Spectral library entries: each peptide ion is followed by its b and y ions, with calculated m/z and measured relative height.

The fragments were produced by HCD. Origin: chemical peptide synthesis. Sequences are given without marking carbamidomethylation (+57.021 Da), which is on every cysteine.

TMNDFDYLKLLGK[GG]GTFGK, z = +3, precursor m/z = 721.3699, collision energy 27
147.113	2	y1
204.134	3	y2
233.095	19	b2
347.138	2	b3
351.203	1	y3
461.261	1	y8^2+
462.165	4	b4
509.272	4	y5
517.803	1	y9^2+
581.851	3	y10^2+
638.393	2	y11^2+
719.924	6	y12^2+
751.410	2	y6
777.438	11	y13^2+
808.431	15	y7
850.972	17	y14^2+
908.486	19	y15^2+
921.515	7	y8
965.507	100	y16^2+
1000.408	1	b8
1031.027	6	y17^2+
1034.599	5	y9
1162.694	3	y10
1241.587	1	b10
1275.778	1	y11

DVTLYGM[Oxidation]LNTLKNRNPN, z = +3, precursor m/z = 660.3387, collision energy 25
215.103	16	b2
230.114	2	y2
316.150	17	b3
429.234	6	b4
535.789	1	y9^2+
614.300	1	y5
665.848	3	y11^2+
694.359	51	y12^2+
775.891	100	y13^2+
832.433	25	y14^2+
875.451	1	b15^2+
882.957	47	y15^2+

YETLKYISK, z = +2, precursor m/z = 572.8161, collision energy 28
147.113	100	y1
234.145	34	y2
293.113	59	b2
394.161	21	b3
426.763	24	y7^2+
491.284	41	y8^2+
510.292	17	y4
638.387	38	y5
751.471	24	y6
852.519	100	y7
981.562	14	y8

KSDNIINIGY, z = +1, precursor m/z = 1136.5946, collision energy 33
182.081	2	y1
216.134	2	b2
239.103	2	y2
331.161	10	b3
352.187	3	y3
445.204	15	b4
466.230	1	y4
558.288	60	b5
671.372	100	b6
785.415	39	b7
898.499	28	b8
955.521	8	b9

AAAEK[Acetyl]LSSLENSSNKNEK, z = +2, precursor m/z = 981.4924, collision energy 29
143.081	5	b2
147.113	3	y1
214.119	16	b3
276.155	4	y2
343.161	19	b4
390.198	20	y3
513.267	37	b5
518.293	3	y4
626.351	26	b6
632.336	5	y5
713.383	6	b7
719.368	12	y6
806.400	20	y7
810.415	26	y14^2+
874.937	19	y15^2+
910.455	30	y16^2+
920.443	22	y8
945.974	6	y17^2+
1049.486	34	y9
1162.570	25	y10
1249.602	38	y11
1336.634	100	y12
1449.718	51	y13
1619.823	13	y14

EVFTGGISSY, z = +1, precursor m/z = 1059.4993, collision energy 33
182.081	33	y1
229.118	88	b2
269.113	36	y2
356.145	46	y3
376.187	48	b3
469.229	7	y4
477.234	28	b4
526.251	6	y5
534.256	12	b5
583.272	10	y6
591.277	100	b6
684.320	15	y7
704.361	27	b7
791.393	6	b8
831.388	7	y8

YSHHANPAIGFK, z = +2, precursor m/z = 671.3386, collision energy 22
147.113	6	y1
294.181	4	y2
351.203	20	y3
388.162	28	b3
464.287	5	y4
477.761	11	y9^2+
524.752	4	b10^2+
525.220	17	b4
546.291	100	y10^2+
589.807	12	y11^2+
596.258	13	b5
598.286	6	b11^2+
632.377	12	y6
710.300	12	b6
746.420	15	y7
817.457	32	y8
878.390	5	b8
954.516	39	y9
991.474	14	b9
1048.496	6	b10
1195.564	5	b11

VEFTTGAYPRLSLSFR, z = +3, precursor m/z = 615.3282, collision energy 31
175.119	5	y1
229.118	34	b2
488.290	3	y8^2+
569.822	4	y9^2+
578.282	3	b5
605.341	4	y10^2+
609.336	4	y5
633.851	25	y11^2+
684.375	36	y12^2+
734.899	41	y13^2+
808.433	100	y14^2+
872.954	21	y15^2+

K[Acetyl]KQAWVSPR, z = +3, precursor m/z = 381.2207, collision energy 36
136.589	1	y2^2+
175.119	55	y1
272.172	36	y2
299.208	19	b2
342.695	5	b5^2+
359.204	92	y3
392.229	2	b6^2+
427.266	20	b3
458.272	100	y4
486.275	2	y8^2+
498.303	12	b4
644.352	13	y5
684.383	5	b5

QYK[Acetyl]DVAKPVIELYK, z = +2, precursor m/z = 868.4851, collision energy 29
147.113	52	y1
292.129	14	b2
310.176	64	y2
423.260	24	y3
462.235	38	b3
577.262	14	b4
657.359	11	b11^2+
665.387	13	y5
676.330	13	b5
713.901	5	b12^2+
722.924	39	y12^2+
747.367	15	b6
804.456	26	y13^2+
861.508	100	y7
875.462	4	b7
989.603	42	y8
1060.640	59	y9
1071.583	4	b9
1159.708	28	y10
1274.735	43	y11
1313.710	4	b11
1426.794	5	b12
1444.841	25	y12

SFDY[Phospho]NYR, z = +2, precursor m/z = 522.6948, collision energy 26
175.119	5	y1
235.108	15	b2
338.182	4	y2
350.135	5	b3
405.645	4	y5^2+
452.225	6	y3
479.179	25	y6^2+
695.255	17	y4
810.282	100	y5
957.350	2	y6

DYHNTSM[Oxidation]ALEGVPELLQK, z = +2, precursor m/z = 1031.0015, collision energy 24
147.113	4	y1
275.171	13	y2
388.255	10	y3
416.156	19	b3
501.340	10	y4
530.199	14	b4
630.382	3	y5
631.247	12	b5
667.788	4	b12^2+
718.279	6	b6
727.435	100	y6
826.503	3	y7
837.377	3	b15^2+
865.315	7	b7
883.525	18	y8
891.956	34	y16^2+
936.352	8	b8
957.949	3	b17^2+
973.488	20	y17^2+
1012.567	17	y9
1049.436	12	b9
1125.651	9	y10
1178.478	20	b10
1196.688	9	y11
1235.500	9	b11
1334.568	76	b12
1343.724	4	y12
1430.756	9	y13
1531.804	10	y14
1560.663	7	b14
1645.847	13	y15
1673.748	5	b15
1786.832	11	b16

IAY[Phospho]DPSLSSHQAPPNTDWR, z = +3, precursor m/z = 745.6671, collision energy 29
175.119	6	y1
185.128	44	b2
361.198	55	y2
428.158	21	b3
443.214	29	y7^2+
476.225	3	y3
543.185	30	b4
576.242	4	b10^2+
611.292	4	y10^2+
640.271	12	b11^2+
675.790	10	b12^2+
698.324	8	y12^2+
754.866	7	y13^2+
788.369	12	y6
798.382	4	y14^2+
846.908	100	y15^2+
885.421	95	y7
904.422	22	y16^2+
956.458	32	y8
1025.936	66	y17^2+
1061.455	45	y18^2+
1084.517	12	y9
1350.573	8	b12

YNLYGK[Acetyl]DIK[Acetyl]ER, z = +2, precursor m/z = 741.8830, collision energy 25
175.119	5	y1
278.114	71	b2
304.162	9	y2
391.198	54	b3
465.256	2	y7^2+
474.267	16	y3
546.788	13	y8^2+
554.261	8	b4
587.351	8	y4
603.330	42	y9^2+
611.282	3	b5
660.351	6	y10^2+
702.378	29	y5
781.388	5	b6
872.484	14	y6
896.415	3	b7
929.505	100	y7
1009.499	3	b8
1092.568	74	y8
1179.604	2	b9
1205.652	27	y9